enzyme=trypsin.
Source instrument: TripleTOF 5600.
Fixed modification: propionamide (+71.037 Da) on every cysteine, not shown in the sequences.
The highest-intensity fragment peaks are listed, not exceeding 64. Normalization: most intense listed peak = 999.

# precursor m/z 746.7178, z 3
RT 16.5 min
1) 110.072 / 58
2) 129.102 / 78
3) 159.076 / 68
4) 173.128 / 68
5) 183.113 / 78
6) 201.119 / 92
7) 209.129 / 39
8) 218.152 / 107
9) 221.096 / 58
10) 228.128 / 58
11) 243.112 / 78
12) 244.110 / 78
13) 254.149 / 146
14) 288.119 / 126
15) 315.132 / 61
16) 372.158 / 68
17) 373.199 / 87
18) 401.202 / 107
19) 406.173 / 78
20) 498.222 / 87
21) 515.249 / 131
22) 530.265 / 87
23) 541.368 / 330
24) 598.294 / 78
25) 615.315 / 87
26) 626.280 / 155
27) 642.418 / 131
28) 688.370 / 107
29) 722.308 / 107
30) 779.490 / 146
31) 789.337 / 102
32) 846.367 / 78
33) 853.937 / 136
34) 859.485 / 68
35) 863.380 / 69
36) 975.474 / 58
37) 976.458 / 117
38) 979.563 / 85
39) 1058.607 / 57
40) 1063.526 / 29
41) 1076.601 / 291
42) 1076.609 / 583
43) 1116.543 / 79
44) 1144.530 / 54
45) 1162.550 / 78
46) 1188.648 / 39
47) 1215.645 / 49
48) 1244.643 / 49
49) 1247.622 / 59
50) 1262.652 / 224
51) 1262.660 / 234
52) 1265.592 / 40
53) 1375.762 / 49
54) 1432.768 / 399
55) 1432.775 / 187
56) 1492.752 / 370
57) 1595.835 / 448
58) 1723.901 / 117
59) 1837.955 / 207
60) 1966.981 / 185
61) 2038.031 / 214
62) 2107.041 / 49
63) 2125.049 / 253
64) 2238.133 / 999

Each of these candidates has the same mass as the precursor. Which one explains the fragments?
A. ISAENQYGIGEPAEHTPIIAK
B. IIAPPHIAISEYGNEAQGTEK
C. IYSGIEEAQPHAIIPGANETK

(A)

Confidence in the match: 0.99
Interpreted peaks: Imm-H 110.072; y1-H2O+ 129.102; internal SA 159.076; a2+ 173.128; b2-H2O+ 183.113; y2+ 218.152; b3-H2O+ 254.149; internal SAE 288.119; internal AEN 315.132; b4+ 401.202; internal NQY 406.173; b5-NH3+ 498.222; b5+ 515.249; y5+ 541.368; b6-NH3+ 626.280; y6+ 642.418; y13++ 688.370; y7+ 779.490; b7-NH3+ 789.337; b8-NH3+ 846.367; y16-NH3++ 853.937; b8+ 863.380; y18-NH3++ 975.474; b9+ 976.458; y9+ 979.563; y10-H2O+ 1058.607; y10+ 1076.609; b11-H2O+ 1144.530; b11+ 1162.550; y11-NH3+ 1188.648; y12-H2O+ 1244.643; y12+ 1262.660; y13+ 1375.762; y14+ 1432.775; y15+ 1595.835; y16+ 1723.901; y17+ 1837.955; y18+ 1966.981; y19+ 2038.031; y20-H2O+ 2107.041; y20+ 2125.049; parent+ 2238.133